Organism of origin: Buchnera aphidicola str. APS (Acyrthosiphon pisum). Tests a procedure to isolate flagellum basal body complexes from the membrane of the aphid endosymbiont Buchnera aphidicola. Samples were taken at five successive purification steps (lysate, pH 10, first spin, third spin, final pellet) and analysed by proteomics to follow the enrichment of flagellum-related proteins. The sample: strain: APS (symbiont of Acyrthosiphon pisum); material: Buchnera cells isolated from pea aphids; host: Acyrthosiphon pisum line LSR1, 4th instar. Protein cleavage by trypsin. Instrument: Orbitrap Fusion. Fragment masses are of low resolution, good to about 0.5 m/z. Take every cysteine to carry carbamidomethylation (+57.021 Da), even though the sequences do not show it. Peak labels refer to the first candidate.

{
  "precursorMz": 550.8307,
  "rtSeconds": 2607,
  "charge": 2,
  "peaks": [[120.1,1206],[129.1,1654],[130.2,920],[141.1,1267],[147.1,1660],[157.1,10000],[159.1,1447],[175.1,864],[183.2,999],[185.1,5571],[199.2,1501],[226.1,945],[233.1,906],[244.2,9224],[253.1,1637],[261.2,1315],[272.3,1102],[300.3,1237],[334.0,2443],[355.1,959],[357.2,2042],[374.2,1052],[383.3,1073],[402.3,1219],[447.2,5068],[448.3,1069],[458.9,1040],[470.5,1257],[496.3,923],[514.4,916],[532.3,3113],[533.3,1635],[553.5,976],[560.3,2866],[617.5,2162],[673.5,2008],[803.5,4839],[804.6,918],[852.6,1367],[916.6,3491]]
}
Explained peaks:
147.1 y1
244.2 y2
357.2 y3
470.5 y4
617.5 y5
803.5 y6
402.3 y6^2
916.6 y7
458.9 y7^2
185.1 b2
129.1 y1-H2O
157.1 a2
159.1 imm(W)
804.6 y6 13C
Peptide: AILWM(+15.99)IIPK
Reliability: firm, 99%
Molecular formula: C54H89N11O11S | Mass error: +0.4 ppm | Share of listed intensity explained: 54% | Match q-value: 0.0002 | Observed mass: 1099.647 Da | Order not fixed by the main ion series: A1-I2